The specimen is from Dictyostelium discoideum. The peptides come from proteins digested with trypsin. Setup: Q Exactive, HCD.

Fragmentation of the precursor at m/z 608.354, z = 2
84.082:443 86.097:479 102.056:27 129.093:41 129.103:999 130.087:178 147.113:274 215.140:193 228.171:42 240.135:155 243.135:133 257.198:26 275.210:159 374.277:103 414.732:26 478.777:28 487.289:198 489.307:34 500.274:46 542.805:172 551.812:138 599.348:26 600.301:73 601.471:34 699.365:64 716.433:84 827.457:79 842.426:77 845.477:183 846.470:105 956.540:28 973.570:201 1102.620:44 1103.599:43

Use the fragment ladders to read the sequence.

The neutral mass calculated from the precursor m/z 608.354 and charge 2+ is 1214.693 Da.

Stepping through the y ions from the C-terminus, beginning from water plus a proton (19.018):
y1 147.113: +128.095 = K
y2 275.210: +128.097 = K
y3 374.277: +99.067 = V
y4 489.307: +115.030 = D
y6 716.433: +227.126 = a gap that could be A + R, or L/I + N, or Q + V
y7 845.477: +129.044 = E
y8 973.570: +128.093 = K
y9 1102.620: +129.050 = E
From the last y ion up to MH+: 113.08 = L/I

b ions: N-terminus first, starting mass one proton (1.007):
b2 243.135: +242.128 = a gap that could be E + L/I, or K + N
b4 500.274: +257.139 = a gap that could be E + K, or R + T
b ion 842.426: +342.152 = a stretch of undetermined residues
From: last b ion; to: whole peptide (MH+ - H2O); difference: 355.26 = a stretch of undetermined residues

So far the sequence reads LEKE<227.126>DVKK, with masses in place of the unread parts. L stands for leucine or isoleucine, which have the same mass.

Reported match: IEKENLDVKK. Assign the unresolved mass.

Gap 227.126 -> NL (227.127)
Peptide mass: 1214.687 Da (calculated).

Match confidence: near certain, 99%
Annotation: 84.08 is K-NH3 immonium | 86.10 is L/I immonium | 102.06 is E immonium | 129.10 is y1-H2O | 130.09 is y1-NH3 | 147.11 is y1 | 215.14 is a2 | 228.17 is int VK | 243.14 is b2 | 257.20 is y2-H2O | 275.21 is y2 | 374.28 is y3 | 414.73 is y7-NH3²⁺ | 478.78 is y8-NH3²⁺ | 487.29 is y8²⁺ | 489.31 is y4 | 500.27 is b4 | 542.81 is y9-H2O²⁺ | 551.81 is y9²⁺ | 599.35 is parent-H2O²⁺ | 716.43 is y6 | 827.46 is y7-H2O | 842.43 is b7 | 845.48 is y7 | 956.54 is y8-NH3 | 973.57 is y8 | 1102.62 is y9